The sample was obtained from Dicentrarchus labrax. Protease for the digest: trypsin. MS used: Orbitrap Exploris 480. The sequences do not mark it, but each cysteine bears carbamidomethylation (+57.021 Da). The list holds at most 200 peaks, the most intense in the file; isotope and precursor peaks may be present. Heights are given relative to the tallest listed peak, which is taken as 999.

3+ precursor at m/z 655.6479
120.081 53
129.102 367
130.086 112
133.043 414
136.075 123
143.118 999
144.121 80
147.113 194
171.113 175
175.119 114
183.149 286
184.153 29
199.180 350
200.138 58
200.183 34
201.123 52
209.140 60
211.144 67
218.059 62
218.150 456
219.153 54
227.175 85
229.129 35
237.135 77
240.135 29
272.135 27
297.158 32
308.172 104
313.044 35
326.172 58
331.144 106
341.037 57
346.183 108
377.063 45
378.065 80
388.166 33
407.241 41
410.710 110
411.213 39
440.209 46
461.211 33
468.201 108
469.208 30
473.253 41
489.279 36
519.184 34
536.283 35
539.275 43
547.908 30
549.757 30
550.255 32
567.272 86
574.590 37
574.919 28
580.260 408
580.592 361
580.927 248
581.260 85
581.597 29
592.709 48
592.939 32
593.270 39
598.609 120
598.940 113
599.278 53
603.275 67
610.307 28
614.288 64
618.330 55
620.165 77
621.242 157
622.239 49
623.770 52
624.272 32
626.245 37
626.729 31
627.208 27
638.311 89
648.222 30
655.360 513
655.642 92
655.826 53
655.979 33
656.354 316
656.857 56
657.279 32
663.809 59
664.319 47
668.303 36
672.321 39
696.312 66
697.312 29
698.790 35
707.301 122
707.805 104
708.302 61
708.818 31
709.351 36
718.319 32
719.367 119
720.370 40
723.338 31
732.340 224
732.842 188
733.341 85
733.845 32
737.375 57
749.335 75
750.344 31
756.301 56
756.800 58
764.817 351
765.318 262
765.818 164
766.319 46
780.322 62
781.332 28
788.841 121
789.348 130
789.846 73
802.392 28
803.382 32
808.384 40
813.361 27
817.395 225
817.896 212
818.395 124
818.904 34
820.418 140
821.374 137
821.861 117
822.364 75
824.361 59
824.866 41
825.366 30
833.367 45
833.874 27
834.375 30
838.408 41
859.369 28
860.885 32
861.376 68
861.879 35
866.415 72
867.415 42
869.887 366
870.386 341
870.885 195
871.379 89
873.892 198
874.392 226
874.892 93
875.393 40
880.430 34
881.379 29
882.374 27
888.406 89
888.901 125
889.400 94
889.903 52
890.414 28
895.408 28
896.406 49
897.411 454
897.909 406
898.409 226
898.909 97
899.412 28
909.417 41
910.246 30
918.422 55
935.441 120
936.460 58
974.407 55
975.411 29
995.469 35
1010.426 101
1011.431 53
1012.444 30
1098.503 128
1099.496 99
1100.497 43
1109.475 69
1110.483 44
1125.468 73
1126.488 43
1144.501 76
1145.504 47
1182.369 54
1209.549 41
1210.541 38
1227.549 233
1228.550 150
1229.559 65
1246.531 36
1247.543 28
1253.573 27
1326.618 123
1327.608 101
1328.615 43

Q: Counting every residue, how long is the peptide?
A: 16 amino acid residues.

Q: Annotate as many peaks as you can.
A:
- Imm-C(cam), 133.043
- y14 3+, 580.260
- y14 2+, 869.887
- y14 3+ M+1, 580.592
- y12 2+, 764.817
- a2, 199.180
- y14 2+ M+1, 870.386
- y12 2+ M+1, 765.318
- y14 3+ M+2, 580.927
- y14 2+ M+2, 870.885
- y12 2+ M+2, 765.818
- y5, 621.242
- y11 2+, 707.301
- y1, 175.119
- y3, 346.183
- y11 2+ M+1, 707.805
- b2, 227.175
- y14 3+ M+3, 581.260
- y6, 749.335
- y9, 1125.468
- y14-NH3 2+, 861.376
- y11 2+ M+2, 708.302
- y12-NH3 2+ M+1, 756.800
- y12-NH3 2+, 756.301
- Imm-F, 120.081
- y7, 896.406
- y12 2+ M+3, 766.319
- y14-NH3 2+ M+1, 861.879
- y11-NH3 2+, 698.790
- a2 M+1, 200.183
- y4, 461.211
- y14-H2O 2+, 860.885
- y6 M+1, 750.344
- y13 3+, 547.908
- y10, 1253.573

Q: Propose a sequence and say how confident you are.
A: LLPIDCKDNFKCDNGR, probability 99%
Probable second peptide in the scan: GLCGLHVEYDTTERDAK/3 at m/z 655.31, with y1 147.113, b2 171.113, y2 218.150, b3 331.144, b4 388.166, y4 489.279, b6 638.311, y6 719.367, b7 737.375, y7 820.418, b8 866.415, y8 935.441, y9 1098.503, y10 1227.549, y11 1326.618